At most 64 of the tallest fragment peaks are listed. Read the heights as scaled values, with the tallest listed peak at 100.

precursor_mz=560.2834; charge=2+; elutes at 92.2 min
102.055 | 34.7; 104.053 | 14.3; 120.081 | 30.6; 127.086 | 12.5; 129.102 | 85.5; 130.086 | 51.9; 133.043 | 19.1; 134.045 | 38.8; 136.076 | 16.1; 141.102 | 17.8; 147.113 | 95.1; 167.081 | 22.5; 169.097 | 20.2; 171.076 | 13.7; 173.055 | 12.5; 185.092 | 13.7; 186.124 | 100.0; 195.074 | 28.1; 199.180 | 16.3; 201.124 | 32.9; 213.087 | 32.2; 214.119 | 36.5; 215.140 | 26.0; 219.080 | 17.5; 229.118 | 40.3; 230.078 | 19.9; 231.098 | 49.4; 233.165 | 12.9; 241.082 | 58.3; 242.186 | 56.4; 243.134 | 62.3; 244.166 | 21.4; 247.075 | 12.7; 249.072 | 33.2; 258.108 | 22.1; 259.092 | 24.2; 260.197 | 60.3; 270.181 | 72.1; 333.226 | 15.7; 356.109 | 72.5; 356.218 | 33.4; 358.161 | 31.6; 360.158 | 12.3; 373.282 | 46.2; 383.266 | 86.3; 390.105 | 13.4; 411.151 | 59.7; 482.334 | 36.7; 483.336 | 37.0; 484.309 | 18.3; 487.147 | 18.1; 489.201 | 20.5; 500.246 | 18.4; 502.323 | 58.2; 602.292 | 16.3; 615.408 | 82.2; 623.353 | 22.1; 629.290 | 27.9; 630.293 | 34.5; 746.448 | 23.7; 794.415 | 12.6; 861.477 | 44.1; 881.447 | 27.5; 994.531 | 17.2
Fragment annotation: 147.11 y1+ +K | 260.20 y2+ +L | 373.28 y3+ +L | 502.32 y4+ +E | 615.41 y5+ +L | 746.45 y6+ +M | 861.48 y7+ +D | 259.09 b2+ +EE | 129.10 y1-H2O+ | 130.09 y1-NH3+ | 242.19 y2-H2O+ | 484.31 y4-H2O+ | 241.08 b2-H2O+ | 356.11 b3-H2O+ | 487.15 b4-H2O+ | 102.06 a1+ | 231.10 a2+ | 356.22 internal LEL | 360.16 internal DML | 489.20 internal EDML | 104.05 Imm-M
Ranking:
1. EEDMLELLK - 99%
Mods: none; Formula: C48H82N10O18S; Calculated monoisotopic mass: 1118.5529 Da; Precursor error: -0.6 ppm; Explained intensity: 43%; Bonds covered: 7 of 8; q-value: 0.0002; Neutral mass: 1118.552 Da; Order taken from the database: none
Probably mixed in: NVVEELLSGNPHIEK, 3+, precursor 559.97. Ions: 214.12 b2+ | 623.35 y5+ | 794.42 y7+ | 881.45 y8+ | 994.53 y9+

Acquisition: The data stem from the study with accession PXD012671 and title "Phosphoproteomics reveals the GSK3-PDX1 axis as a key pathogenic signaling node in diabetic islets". Organisms in this study: Homo sapiens and Mus musculus. Sample conditions: material: pancreatic islets. Proteolytic enzyme: trypsin. Fragmentation was carried out by HCD, with Q Exactive as the instrument.